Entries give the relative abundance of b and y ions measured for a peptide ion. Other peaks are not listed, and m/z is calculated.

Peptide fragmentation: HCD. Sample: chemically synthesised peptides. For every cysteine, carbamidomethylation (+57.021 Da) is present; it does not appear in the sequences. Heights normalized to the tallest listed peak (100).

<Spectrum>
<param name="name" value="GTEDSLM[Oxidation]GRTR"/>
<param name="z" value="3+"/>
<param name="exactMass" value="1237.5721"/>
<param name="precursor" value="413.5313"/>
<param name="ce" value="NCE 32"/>
<mz_values>159.076 175.119 245.148 276.167 318.666 375.208 418.724 476.237 489.289 540.759</mz_values>
<intensity_values>40 19 12 10 31 19 95 100 7 88</intensity_values>
<label>"b2" "y1" "y4^2" "y2" "y5^2" "y6^2" "y7^2" "y8^2" "y4" "y9^2"</label>
</Spectrum>

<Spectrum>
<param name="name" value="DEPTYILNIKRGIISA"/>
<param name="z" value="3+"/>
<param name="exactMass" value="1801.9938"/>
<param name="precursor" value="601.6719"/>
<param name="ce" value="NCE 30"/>
<mz_values>177.087 245.077 290.171 486.303 542.846 599.388 616.378 680.919 731.443 744.473 779.969 857.557 971.600 1084.684 1197.768</mz_values>
<intensity_values>13 43 3 3 11 17 4 44 44 9 100 3 9 9 3</intensity_values>
<label>"y2" "b2" "y3" "y9^2" "y10^2" "y11^2" "y6" "y12^2" "y13^2" "y7" "y14^2" "y8" "y9" "y10" "y11"</label>
</Spectrum>

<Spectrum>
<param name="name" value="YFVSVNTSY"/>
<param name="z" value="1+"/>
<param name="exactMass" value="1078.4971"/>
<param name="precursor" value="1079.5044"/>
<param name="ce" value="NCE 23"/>
<mz_values>269.113 311.139 370.161 410.207 484.204 497.239 583.272 596.308 670.304 710.351 769.373 811.398 898.430 916.441</mz_values>
<intensity_values>9 51 13 62 67 73 51 91 87 78 58 100 58 4</intensity_values>
<label>"y2" "b2" "y3" "b3" "y4" "b4" "y5" "b5" "y6" "b6" "y7" "b7" "b8" "y8"</label>
</Spectrum>

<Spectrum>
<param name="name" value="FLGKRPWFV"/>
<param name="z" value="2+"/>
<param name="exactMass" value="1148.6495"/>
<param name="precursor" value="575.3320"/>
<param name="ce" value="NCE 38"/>
<mz_values>118.086 261.160 265.155 318.181 443.258 445.256 501.798 548.287 602.377 704.388 832.483 885.509 889.504 1002.588</mz_values>
<intensity_values>4 6 8 2 4 2 5 5 5 8 7 9 100 17</intensity_values>
<label>"y1" "b2" "y2" "b3" "b7^2" "y7^2" "y8^2" "y4" "b5" "y5" "y6" "b7" "y7" "y8"</label>
</Spectrum>

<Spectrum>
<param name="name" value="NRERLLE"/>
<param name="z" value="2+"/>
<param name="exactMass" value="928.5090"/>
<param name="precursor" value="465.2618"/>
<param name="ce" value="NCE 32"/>
<mz_values>148.060 261.145 271.151 278.651 335.193 374.229 391.735 400.194 408.240 530.330 556.295 659.372 669.379</mz_values>
<intensity_values>92 52 20 100 54 4 96 18 14 48 4 80 4</intensity_values>
<label>"y1" "y2" "b2" "b4^2" "b5^2" "y3" "b6^2" "b3" "y6^2" "y4" "b4" "y5" "b5"</label>
</Spectrum>

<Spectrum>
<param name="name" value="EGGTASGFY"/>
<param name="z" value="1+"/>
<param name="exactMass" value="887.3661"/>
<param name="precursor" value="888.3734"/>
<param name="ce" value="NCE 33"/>
<mz_values>182.081 187.071 244.093 329.150 345.140 386.171 416.178 473.203 503.210 560.231 707.299</mz_values>
<intensity_values>52 15 25 100 52 18 32 22 50 45 18</intensity_values>
<label>"y1" "b2" "b3" "y2" "b4" "y3" "b5" "y4" "b6" "b7" "b8"</label>
</Spectrum>

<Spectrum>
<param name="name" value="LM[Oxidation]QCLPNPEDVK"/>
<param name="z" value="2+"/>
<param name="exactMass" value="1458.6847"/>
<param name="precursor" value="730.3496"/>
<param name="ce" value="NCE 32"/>
<mz_values>147.113 246.181 261.127 361.208 389.185 399.703 490.251 549.216 587.304 600.290 662.300 673.808 701.346 798.399 873.396 911.483 1071.514 1199.573</mz_values>
<intensity_values>10 17 33 10 14 3 2 15 57 1 8 3 8 100 2 21 19 14</intensity_values>
<label>"y1" "y2" "b2" "y3" "b3" "y7^2" "y4" "b4" "y5" "y10^2" "b5" "y11^2" "y6" "y7" "b7" "y8" "y9" "y10"</label>
</Spectrum>

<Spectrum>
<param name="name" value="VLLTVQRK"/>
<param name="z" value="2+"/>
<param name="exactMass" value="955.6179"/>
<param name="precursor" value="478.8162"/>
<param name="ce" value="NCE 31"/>
<mz_values>147.113 213.160 265.674 303.214 316.198 326.244 372.740 427.292 429.282 431.272 530.341 631.389 744.473 857.557</mz_values>
<intensity_values>3 56 2 3 9 4 41 2 25 11 23 72 100 10</intensity_values>
<label>"y1" "b2" "y4^2" "y2" "y5^2" "b3" "y6^2" "b4" "y7^2" "y3" "y4" "y5" "y6" "y7"</label>
</Spectrum>

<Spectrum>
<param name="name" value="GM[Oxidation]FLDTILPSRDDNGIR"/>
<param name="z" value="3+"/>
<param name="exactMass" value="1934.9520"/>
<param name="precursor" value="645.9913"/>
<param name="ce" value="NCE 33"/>
<mz_values>175.119 205.064 352.133 459.267 515.257 571.799 574.294 628.341 678.865 689.321 736.379 792.921 866.455 1029.507</mz_values>
<intensity_values>25 52 25 26 31 24 9 22 71 4 96 57 100 5</intensity_values>
<label>"y1" "b2" "b3" "y4" "y9^2" "y10^2" "y5" "y11^2" "y12^2" "y6" "y13^2" "y14^2" "y15^2" "y9"</label>
</Spectrum>

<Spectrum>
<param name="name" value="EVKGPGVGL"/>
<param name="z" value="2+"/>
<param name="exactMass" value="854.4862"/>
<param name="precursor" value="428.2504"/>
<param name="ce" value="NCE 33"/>
<mz_values>132.102 189.123 229.118 288.192 357.213 414.235 442.266 499.287 568.309 627.382 667.377 724.399 726.451</mz_values>
<intensity_values>75 100 2 2 2 4 7 5 6 27 3 2 1</intensity_values>
<label>"y1" "y2" "b2" "y3" "b3" "b4" "y5" "y6" "b6" "y7" "b7" "b8" "y8"</label>
</Spectrum>

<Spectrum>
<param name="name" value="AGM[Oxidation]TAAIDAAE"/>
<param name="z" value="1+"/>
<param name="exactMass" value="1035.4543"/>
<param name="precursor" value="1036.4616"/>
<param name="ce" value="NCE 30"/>
<mz_values>276.101 377.149 448.186 519.223 632.307 747.334</mz_values>
<intensity_values>19 21 48 100 25 22</intensity_values>
<label>"b3" "b4" "b5" "b6" "b7" "b8"</label>
</Spectrum>

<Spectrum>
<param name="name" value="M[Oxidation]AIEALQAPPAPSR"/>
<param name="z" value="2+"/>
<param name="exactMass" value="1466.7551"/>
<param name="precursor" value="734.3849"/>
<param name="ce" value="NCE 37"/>
<mz_values>175.119 219.080 332.164 359.204 430.241 461.206 527.294 532.244 624.346 625.349 645.328 695.383 823.442 844.423 936.526 1007.563 1136.606 1249.690 1320.727</mz_values>
<intensity_values>7 33 42 20 5 8 49 9 100 18 4 41 33 3 29 34 43 11 3</intensity_values>
<label>"y1" "b2" "b3" "y3" "y4" "b4" "y5" "b5" "y6" "y12^2" "b6" "y7" "y8" "b8" "y9" "y10" "y11" "y12" "y13"</label>
</Spectrum>

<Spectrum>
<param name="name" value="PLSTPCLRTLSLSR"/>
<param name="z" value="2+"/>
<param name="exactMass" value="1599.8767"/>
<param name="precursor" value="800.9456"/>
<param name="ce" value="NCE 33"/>
<mz_values>175.119 211.144 262.151 298.176 375.235 399.224 462.267 575.351 601.837 652.361 670.374 676.399 695.877 752.419 769.391 925.492 1202.667 1426.772</mz_values>
<intensity_values>100 62 9 38 6 23 8 8 39 16 5 28 18 18 20 6 8 22</intensity_values>
<label>"y1" "b2" "y2" "b3" "y3" "b4" "y4" "y5" "y10^2" "y11^2" "b12^2" "y6" "y12^2" "y13^2" "b7" "b8" "y10" "b13"</label>
</Spectrum>